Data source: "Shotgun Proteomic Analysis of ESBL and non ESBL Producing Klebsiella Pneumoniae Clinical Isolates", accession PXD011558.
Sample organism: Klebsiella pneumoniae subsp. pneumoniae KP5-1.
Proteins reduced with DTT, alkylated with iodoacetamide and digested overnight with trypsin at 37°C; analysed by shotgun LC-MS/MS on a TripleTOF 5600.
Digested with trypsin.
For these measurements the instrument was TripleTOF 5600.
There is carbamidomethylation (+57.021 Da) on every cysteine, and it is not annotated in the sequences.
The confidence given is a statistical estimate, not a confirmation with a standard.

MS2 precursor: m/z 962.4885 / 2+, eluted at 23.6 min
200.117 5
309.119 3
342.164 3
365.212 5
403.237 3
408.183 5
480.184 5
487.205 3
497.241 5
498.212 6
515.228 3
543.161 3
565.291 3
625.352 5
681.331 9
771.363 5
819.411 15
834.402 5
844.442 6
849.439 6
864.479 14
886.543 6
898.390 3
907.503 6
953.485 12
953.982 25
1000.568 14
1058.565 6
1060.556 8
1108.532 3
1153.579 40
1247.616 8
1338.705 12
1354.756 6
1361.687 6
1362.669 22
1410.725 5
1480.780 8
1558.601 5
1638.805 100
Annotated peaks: 365.212 (y3+ +FAK); 565.291 (y5+ +AE); 1153.579 (y11+); 1338.705 (y13+ +GK); 1480.780 (y15+ +AA); 515.228 (b5+); 497.241 (b5-H2O+); 498.212 (b5-NH3+); 771.363 (b16-H2O++); 953.485 (p-H2O++); 953.982 (p-NH3++)
Putative peptide: QVSEAAGKPLGYGTAEFAK (very likely)
Elemental formula: C86H134N22O28
Calculated mass: 1922.9738 Da
Bonds covered: 6 of 18
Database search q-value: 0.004
Order not fixed by the main ion series: Q1-E4, G7-K8, P9-T14, A15-E16, F17-K19